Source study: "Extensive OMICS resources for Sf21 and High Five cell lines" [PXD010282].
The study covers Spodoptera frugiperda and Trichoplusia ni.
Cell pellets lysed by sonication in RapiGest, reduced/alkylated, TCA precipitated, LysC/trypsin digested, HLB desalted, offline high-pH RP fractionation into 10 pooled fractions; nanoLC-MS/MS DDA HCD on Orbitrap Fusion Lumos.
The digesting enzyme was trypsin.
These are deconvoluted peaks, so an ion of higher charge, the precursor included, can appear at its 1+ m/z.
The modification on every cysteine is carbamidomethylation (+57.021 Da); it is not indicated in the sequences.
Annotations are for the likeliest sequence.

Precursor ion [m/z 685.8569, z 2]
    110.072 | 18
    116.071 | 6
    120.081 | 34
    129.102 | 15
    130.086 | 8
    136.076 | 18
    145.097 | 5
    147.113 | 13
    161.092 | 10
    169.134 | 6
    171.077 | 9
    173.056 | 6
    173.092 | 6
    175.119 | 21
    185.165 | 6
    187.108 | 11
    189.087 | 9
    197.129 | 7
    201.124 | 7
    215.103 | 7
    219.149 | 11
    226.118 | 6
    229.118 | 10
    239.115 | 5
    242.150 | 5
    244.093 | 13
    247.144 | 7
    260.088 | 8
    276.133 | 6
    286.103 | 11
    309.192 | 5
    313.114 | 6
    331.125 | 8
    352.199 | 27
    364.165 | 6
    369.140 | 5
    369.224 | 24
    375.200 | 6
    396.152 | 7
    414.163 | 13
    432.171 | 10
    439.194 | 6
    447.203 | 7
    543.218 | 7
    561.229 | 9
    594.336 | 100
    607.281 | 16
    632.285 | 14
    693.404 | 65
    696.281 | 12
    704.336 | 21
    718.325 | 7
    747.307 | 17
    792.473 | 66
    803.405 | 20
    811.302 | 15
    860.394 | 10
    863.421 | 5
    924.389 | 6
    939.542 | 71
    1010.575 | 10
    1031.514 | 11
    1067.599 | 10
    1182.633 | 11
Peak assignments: 175.12 -> y1, 369.22 -> y3, 594.34 -> y5, 693.40 -> y6, 792.47 -> y7, 939.54 -> y8, 1010.58 -> y9, 1067.60 -> y10, 1182.63 -> y11, 189.09 -> b2, 432.17 -> b5, 352.20 -> y3-NH3, 171.08 -> b2-H2O, 286.10 -> b3-H2O, 414.16 -> b5-H2O, 561.23 -> b6-H2O, 161.09 -> a2, 169.13 -> internal VP-CO, 173.06 -> internal DG, 197.13 -> internal VP, 219.15 -> internal FV-CO, 226.12 -> internal PQ, 244.09 -> internal DGA, 247.14 -> internal FV, 260.09 -> internal SDG, 276.13 -> internal GAF, 331.13 -> internal SDGA, 375.20 -> internal GAFV, 120.08 -> Imm-F
Leading candidate: TSDGAFVVPQPPR
Reliability: 0.99
Not ruled out: -
Modifications: none
Elemental formula: C61H95N17O19
Calculated mass: 1369.6990 Da
Precursor mass error: +0.2 ppm
Intensity explained: 63%
Bond coverage: 9 of 12
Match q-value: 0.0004
Neutral mass: 1369.699 Da
Residues the ladder does not order: T1-S2, P9-Q10